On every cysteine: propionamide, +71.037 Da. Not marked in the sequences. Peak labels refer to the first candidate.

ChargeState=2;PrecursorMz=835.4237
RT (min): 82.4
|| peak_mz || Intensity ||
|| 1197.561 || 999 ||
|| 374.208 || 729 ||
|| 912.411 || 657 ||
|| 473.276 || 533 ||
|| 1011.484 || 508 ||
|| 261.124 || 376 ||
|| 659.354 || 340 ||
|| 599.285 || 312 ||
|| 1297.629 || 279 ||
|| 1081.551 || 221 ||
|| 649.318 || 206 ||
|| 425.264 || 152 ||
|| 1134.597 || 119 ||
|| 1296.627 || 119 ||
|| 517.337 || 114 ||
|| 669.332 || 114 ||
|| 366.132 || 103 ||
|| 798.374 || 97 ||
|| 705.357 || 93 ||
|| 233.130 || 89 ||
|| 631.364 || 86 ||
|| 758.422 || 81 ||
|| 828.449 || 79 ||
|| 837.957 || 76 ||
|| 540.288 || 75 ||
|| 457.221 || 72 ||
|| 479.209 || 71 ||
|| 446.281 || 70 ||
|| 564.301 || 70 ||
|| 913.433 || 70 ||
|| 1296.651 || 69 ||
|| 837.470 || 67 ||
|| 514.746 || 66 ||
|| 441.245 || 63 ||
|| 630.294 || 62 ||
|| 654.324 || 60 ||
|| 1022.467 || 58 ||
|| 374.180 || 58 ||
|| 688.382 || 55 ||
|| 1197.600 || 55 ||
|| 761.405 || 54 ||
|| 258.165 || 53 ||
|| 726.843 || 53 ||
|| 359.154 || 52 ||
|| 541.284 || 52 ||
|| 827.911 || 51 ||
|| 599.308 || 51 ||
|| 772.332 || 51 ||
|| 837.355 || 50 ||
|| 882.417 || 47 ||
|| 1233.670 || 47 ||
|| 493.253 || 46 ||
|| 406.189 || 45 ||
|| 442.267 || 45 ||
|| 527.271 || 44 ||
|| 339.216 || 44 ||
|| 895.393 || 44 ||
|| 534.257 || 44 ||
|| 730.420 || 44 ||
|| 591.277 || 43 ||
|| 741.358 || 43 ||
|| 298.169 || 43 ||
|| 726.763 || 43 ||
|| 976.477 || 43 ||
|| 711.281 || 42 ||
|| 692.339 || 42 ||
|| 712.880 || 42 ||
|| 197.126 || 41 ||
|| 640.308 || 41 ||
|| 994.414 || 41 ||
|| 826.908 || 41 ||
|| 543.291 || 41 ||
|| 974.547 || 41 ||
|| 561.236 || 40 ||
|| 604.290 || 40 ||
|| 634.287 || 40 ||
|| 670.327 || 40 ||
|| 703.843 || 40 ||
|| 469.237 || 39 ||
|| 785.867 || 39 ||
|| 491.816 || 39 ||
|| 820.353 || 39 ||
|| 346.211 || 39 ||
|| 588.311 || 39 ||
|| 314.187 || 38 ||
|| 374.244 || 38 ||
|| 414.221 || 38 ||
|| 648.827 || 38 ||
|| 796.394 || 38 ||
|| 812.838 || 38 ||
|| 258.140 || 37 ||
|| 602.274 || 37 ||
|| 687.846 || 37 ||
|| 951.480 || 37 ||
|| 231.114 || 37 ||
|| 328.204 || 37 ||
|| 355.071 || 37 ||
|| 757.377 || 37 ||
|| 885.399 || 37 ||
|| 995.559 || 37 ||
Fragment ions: a2 = 233.130, b2 = 261.124, a3 = 346.211, b3 = 374.208, y3 = 425.264, b4 = 473.276, y4 = 540.288, y9²⁺ = 599.285, a5 = 631.364, y10-NH3²⁺ = 640.308, y10²⁺ = 648.827, b5 = 659.354, y5 = 669.332, y11²⁺ = 705.357, b6 = 758.422, y6 = 798.374, parent-NH3²⁺ = 826.908, y7-NH3 = 895.393, y7 = 912.411, y8 = 1011.484, y9 = 1197.561, y10 = 1296.627
ID: (+26)-SFLVWVNEEDHLR (85%)
Modified residues: an acetaldehyde adduct on the N-terminus; Calculated monoisotopic mass: 1668.8260 Da; Error: +4.1 ppm; Intensity explained: 55%; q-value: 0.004; Protein match: Creatine kinase M-type (CKM, P06732); Protein positions: 224-236; Species: Homo sapiens; Observed mass: 1668.833 Da; Order taken from the database: S1-F2, H11-R13

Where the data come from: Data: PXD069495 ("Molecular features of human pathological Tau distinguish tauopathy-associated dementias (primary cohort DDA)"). Source organism: Homo sapiens. Sample details: material: cerebral cortex; clinical group: chronic traumatic encephalopathy; extract: sarkosyl-insoluble fraction. The proteins were cleaved with trypsin. Instrument of acquisition: timsTOF Pro.